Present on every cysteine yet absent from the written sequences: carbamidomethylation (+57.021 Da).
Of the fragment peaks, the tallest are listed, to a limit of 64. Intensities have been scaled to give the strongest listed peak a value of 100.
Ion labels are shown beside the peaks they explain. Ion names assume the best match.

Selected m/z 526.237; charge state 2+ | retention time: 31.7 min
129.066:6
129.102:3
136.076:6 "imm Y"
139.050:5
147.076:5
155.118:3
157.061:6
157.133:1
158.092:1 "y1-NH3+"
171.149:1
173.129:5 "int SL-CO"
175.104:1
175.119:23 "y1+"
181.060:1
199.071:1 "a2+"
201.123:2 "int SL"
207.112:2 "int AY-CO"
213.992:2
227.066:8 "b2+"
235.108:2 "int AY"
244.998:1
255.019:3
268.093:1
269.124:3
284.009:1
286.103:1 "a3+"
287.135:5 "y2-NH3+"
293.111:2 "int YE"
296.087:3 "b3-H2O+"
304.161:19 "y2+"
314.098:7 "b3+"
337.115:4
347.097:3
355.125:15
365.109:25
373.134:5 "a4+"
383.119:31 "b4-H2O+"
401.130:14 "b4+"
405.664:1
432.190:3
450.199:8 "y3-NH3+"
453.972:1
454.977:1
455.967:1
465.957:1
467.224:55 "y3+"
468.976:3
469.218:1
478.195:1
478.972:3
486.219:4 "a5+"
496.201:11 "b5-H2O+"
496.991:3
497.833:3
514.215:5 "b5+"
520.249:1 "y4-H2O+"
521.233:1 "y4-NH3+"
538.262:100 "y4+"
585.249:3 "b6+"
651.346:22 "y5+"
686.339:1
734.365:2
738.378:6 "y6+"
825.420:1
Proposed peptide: [Gln->pyro-Glu]-QDSSLAYER (secure)
PTMs: cyclisation to pyroglutamate on the N-terminus | Elemental formula: C44H66N12O18 | Calculated mass: 1050.4618 Da | Explained intensity: 75% | Organism: Homo sapiens | Order not fixed by the main ion series: Q1-D2

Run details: Species sampled: Homo sapiens. Acquired with HCD fragmentation.